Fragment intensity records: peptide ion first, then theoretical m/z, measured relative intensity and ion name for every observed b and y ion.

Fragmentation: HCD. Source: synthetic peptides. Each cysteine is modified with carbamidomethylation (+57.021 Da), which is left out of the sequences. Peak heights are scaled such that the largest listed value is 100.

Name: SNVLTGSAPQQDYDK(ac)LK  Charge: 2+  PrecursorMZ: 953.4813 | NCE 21
147.113 [2] y1
202.082 [5] b2
260.197 [2] y2
301.151 [20] b3
414.235 [12] b4
430.302 [2] y3
515.282 [11] b5
545.329 [2] y4
572.304 [5] b6
659.336 [6] b7
730.373 [23] b8
746.868 [10] y13^2
803.410 [17] y14^2
823.420 [2] y6
852.944 [7] y15^2
951.478 [3] y7
1176.589 [100] y9
1247.627 [20] y10
1334.659 [10] y11
1391.680 [29] y12
1492.728 [21] y13
1605.812 [3] y14
1759.850 [2] b16

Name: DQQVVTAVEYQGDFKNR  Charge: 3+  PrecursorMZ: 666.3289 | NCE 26
175.119 [2] y1
244.093 [43] b2
289.162 [2] y2
372.151 [37] b3
417.257 [2] y3
471.220 [19] b4
514.251 [6] y8^2
564.325 [6] y4
570.288 [5] b5
578.773 [7] y9^2
628.307 [16] y10^2
663.826 [21] y11^2
679.352 [1] y5
714.349 [59] y12^2
736.374 [11] y6
763.884 [100] y13^2
813.418 [62] y14^2
864.432 [8] y7
877.447 [58] y15^2
1027.496 [11] y8
1156.538 [12] y9
1255.607 [5] y10
1326.644 [2] y11

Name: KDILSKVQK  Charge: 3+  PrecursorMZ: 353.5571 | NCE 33
147.113 [100] y1
244.129 [30] b2
275.171 [37] y2
295.187 [7] y5^2
351.729 [10] y6^2
357.213 [43] b3
374.240 [57] y3
465.785 [7] y8^2
470.297 [10] b4
502.335 [20] y4
589.367 [50] y5
685.424 [10] b6
702.451 [40] y6

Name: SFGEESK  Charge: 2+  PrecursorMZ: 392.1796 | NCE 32
147.113 [26] y1
234.145 [47] y2
235.108 [9] b2
348.664 [2] y6^2
363.187 [13] y3
492.230 [7] y4
549.251 [100] y5
696.320 [9] y6

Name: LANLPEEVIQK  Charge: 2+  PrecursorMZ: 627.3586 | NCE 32
147.113 [4] y1
185.128 [19] b2
275.171 [6] y2
299.171 [72] b3
388.255 [11] y3
412.255 [7] b4
421.735 [15] y7^2
478.277 [1] y8^2
487.324 [5] y4
616.366 [5] y5
745.409 [4] y6
842.462 [100] y7
866.462 [1] b8
955.546 [7] y8
1069.589 [9] y9
1140.626 [3] y10